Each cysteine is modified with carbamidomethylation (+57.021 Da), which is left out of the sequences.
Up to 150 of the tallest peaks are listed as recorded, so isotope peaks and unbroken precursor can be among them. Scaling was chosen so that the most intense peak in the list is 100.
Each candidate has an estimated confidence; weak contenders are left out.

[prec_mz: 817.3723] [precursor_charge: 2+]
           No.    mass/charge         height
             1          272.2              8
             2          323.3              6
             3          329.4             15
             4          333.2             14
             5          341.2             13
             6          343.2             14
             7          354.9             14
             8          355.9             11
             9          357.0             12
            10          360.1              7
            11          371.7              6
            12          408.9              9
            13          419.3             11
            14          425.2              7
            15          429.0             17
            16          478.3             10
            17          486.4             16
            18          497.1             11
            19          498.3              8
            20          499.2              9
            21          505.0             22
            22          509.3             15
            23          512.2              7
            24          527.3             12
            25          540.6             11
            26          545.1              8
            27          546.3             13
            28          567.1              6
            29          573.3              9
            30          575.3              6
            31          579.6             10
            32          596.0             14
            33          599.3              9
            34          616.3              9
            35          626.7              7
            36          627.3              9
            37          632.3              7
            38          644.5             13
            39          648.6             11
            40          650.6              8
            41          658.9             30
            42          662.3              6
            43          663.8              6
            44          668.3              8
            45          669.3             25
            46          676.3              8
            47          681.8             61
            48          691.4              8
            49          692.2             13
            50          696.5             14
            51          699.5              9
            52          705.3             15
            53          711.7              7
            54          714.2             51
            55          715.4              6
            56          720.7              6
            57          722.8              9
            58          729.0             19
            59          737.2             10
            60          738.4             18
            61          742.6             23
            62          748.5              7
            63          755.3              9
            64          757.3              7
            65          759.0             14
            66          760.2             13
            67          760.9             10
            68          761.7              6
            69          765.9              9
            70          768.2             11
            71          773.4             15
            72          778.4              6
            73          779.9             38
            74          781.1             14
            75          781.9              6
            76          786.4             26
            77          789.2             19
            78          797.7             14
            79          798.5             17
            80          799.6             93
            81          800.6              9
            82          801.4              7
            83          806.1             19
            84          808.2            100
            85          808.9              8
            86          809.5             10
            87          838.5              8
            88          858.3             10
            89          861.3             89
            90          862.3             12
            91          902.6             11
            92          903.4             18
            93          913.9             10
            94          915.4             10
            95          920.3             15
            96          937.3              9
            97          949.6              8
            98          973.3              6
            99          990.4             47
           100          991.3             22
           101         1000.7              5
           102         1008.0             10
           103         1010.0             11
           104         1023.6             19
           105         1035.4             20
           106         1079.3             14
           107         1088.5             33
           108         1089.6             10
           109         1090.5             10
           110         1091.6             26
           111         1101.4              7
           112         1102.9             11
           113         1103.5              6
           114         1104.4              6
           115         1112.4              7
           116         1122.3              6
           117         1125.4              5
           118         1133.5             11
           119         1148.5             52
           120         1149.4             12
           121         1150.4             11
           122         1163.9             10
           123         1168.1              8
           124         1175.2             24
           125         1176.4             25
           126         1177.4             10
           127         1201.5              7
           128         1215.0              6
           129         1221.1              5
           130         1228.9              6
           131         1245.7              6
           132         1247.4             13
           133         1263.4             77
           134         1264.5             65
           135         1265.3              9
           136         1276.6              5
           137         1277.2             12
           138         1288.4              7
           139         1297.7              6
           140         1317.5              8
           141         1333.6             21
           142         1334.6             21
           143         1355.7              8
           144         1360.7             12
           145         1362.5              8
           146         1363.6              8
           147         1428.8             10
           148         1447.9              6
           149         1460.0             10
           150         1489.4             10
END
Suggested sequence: GTLVDGTEFDSSYSR - 99%
Mods: none
Calculated monoisotopic mass: 1632.7267 Da
Precursor error: +2.0 ppm
Matched intensity: 36%
Bond coverage: 11 of 14
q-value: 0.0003
From protein: peptidylprolyl isomerase (KP509_35G067700, A0A8T2QGH6)
Protein positions: 62-76
Protein's organism: Ceratopteris richardii
Measured neutral mass: 1632.730 Da
Annotation: y3 (425.2) | y4 (512.2) | y5 (599.3) | y6 (714.2) | y7 (861.3) | y8 (990.4) | y9 (1091.6) | y9^2+ (546.3) | y10 (1148.5) | y11 (1263.4) | y11^2+ (632.3) | y12 (1362.5) | y12^2+ (681.8) | y13^2+ (738.4) | b3 (272.2) | b9 (920.3) | b10 (1035.4) | y8-17 (973.3) | y14-18^2+ (779.9) | b8-18 (755.3) | a4 (343.2) | precursor-18^2+ (808.2) | y7 isotope (862.3) | y8 isotope (991.3) | y10 isotope (1149.4) | y11 isotope (1264.5) | y12 isotope (1363.6)

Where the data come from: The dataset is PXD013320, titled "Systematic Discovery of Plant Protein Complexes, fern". Organism(s): Ceratopteris richardii. The sample: run type: fraction series; material: frond extract; extract: native extract, size exclusion chromatography. Enzyme: trypsin. Run on Orbitrap Fusion. MS2 resolution: low (0.5 m/z tolerance).